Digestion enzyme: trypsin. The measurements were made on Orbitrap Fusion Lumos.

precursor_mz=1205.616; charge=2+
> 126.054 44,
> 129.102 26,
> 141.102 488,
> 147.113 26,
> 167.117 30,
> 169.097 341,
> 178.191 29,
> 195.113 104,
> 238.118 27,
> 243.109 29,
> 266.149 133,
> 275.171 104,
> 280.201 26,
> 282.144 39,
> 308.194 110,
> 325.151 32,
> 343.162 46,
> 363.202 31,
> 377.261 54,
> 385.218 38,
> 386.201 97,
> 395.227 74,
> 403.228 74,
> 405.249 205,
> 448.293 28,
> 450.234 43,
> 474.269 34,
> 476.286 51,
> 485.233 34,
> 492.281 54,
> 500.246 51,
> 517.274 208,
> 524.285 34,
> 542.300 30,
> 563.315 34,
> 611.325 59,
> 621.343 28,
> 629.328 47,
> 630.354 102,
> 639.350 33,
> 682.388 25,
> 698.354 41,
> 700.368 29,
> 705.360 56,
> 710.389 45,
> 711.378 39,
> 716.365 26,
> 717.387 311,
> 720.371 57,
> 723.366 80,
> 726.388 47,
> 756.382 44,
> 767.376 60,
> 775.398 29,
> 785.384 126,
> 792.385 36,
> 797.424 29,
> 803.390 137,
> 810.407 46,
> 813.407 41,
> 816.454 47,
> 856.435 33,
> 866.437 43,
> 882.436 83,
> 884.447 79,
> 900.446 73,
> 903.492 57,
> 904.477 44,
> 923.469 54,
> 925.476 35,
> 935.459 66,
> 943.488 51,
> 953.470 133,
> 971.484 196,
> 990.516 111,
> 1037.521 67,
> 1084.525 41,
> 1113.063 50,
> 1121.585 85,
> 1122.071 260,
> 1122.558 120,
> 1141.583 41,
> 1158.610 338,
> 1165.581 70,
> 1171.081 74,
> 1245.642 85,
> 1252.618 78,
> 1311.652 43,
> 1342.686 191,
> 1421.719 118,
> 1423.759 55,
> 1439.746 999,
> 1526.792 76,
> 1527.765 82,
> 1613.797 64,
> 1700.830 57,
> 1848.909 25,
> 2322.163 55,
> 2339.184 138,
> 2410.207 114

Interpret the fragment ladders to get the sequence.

The precursor, m/z 1205.616 with charge state 2+, has neutral mass 2409.217 Da.

y ions, from the C-terminus, starting at water plus a proton (19.018):
y1 147.113: +128.095 = K
y? 275.171: +128.058 = a gap that may be Q, or A + G (this step gives no order)
y? 403.228: +128.057 = Q
y? 517.274: +114.046 = N
y? 630.354: +113.080 = L/I
y? 717.387: +87.033 = S
y? 816.454: +99.067 = V
y? 903.492: +87.038 = S
y? 990.516: +87.024 = S
y? 1158.610: +168.094 = a gap that may be A + P (this step gives no order)
y? 1245.642: +87.032 = S
y? 1342.686: +97.044 = P
y? 1439.746: +97.060 = P
y? 1526.792: +87.046 = S
y? 2339.184: +812.392 = an unread stretch
Subtracting the last y ion from MH+: 71.04 = A

Series: b; read from: N-terminus; start: a proton (1.007):
b2 169.097: +168.090 = a gap that may be A + P (this step gives no order)
b3 266.149: +97.052 = P
b4 363.202: +97.053 = P
b5 476.286: +113.084 = L/I
b6 563.315: +87.029 = S
b7 710.389: +147.074 = F
b8 797.424: +87.035 = S
b9 884.447: +87.023 = S
b10 971.484: +87.037 = S
b12 1165.581: +194.097 = a gap that may be G + H, or P + P (this step gives no order)
b13 1252.618: +87.037 = S

The complement of y 2339.184 lies 97.05 from b 169.097: P

Putting the steps together: APPPLSFSSSPPS(168.094 Da)SSVSLNQ(128.058 Da)K. This is not a full sequence. I and L are not distinguished.

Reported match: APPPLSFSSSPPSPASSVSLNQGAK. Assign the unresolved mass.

168.094: PA, 168.090 by calculation
128.058: GA, 128.059 by calculation
Calculated mass 2409.218 Da; observed 2409.217 Da.

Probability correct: 99%
Peak annotations: 147.11 y1, 275.17 y3, 403.23 y4, 517.27 y5, 630.35 y6, 717.39 y7, 816.45 y8, 903.49 y9, 990.52 y10, 1158.61 y12, 1245.64 y13, 1342.69 y14, 1439.75 y15, 720.37 y15++, 1526.79 y16, 1613.80 y17, 1700.83 y18, 1121.59 y23++, 2339.18 y24, 169.10 b2, 266.15 b3, 363.20 b4, 476.29 b5, 563.32 b6, 710.39 b7, 797.42 b8, 884.45 b9, 971.48 b10, 1165.58 b12, 1252.62 b13, 129.10 y1-H2O, 385.22 y4-H2O, 386.20 y4-NH3, 500.25 y5-NH3, 700.37 y7-NH3, 1141.58 y12-NH3, 1421.72 y15-H2O, 711.38 y15-H2O++, 1113.06 y23-NH3++, 2322.16 y24-NH3, 866.44 b9-H2O, 953.47 b10-H2O, 141.10 a2, 448.29 a5, 682.39 a7, 943.49 a10, 2410.21 prec, 167.12 internal PP-CO, 195.11 internal PP, 243.11 internal NQ, 282.14 internal SPP, 308.19 internal PPL, 343.16 internal SPAS, 395.23 internal PPLS, 405.25 internal PPPL, 450.23 internal PPSPA, 492.28 internal PPPLS, 542.30 internal PPLSF, 629.33 internal PPLSFS, 639.35 internal PPPLSF